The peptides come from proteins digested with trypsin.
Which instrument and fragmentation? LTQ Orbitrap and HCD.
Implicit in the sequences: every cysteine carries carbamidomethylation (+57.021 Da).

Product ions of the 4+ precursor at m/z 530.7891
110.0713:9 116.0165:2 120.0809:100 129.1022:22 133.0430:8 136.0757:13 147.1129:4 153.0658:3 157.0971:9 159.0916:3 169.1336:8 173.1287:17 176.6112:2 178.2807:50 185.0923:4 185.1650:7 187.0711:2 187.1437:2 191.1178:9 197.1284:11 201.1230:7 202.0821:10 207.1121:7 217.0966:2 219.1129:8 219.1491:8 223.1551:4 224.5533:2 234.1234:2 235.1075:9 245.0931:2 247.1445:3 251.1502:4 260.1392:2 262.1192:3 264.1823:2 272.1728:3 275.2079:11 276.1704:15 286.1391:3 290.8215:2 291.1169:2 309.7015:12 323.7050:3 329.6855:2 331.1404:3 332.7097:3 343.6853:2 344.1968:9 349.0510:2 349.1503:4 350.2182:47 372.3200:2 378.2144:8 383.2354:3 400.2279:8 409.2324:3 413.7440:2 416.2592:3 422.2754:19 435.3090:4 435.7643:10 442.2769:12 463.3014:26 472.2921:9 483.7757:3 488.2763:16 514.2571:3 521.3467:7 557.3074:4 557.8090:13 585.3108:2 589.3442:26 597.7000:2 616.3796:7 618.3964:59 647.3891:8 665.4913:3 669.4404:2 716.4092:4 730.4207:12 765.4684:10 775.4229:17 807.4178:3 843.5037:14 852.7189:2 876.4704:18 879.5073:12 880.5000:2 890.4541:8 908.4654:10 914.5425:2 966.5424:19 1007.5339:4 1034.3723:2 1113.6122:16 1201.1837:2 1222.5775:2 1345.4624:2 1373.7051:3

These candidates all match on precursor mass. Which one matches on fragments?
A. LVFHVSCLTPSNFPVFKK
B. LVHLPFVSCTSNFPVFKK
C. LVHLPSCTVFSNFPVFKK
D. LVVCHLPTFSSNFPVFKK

Option: C; peptide: LVHLPSCTVFSNFPVFKK.

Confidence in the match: 0.99
Fragment matches: 120.0809 immonium F, 618.3964 y5, 350.2182 b3, 463.3014 b4, 129.1022 y1-H2O, 422.2754 y3, 966.5424 y8, 173.1287 internal TV-CO, 1113.6122 y9, 276.1704 internal FK, 879.5073 y7, 309.7015 y5^2, 275.2079 y2, 197.1284 internal PV, 908.4654 b8, 202.0821 internal SN, 765.4684 y6, 344.1968 internal FPV, 235.1075 internal FS, 110.0713 immonium H, 157.0971 internal PS-CO, 472.2921 internal PVFK, 169.1336 internal PV-CO, 133.0430 immonium C(cam), 647.3891 b6, 219.1491 internal VF-CO, 890.4541 b8-H2O, 185.1650 a2, 207.1121 internal FS-CO, 201.1230 internal TV, 521.3467 y4, 557.3074 y9^2, 349.1503 internal FSN, 223.1551 internal HL-CO, 435.3090 a4, 147.1129 y1, 251.1502 internal HL, 185.0923 internal PS, 1007.5339 b9, 247.1445 internal VF, 807.4178 b7, 483.7757 y8^2, 383.2354 y6^2, 262.1192 internal NF, 331.1404 internal FSN-H2O, 217.0966 internal FS-H2O, 234.1234 internal NF-CO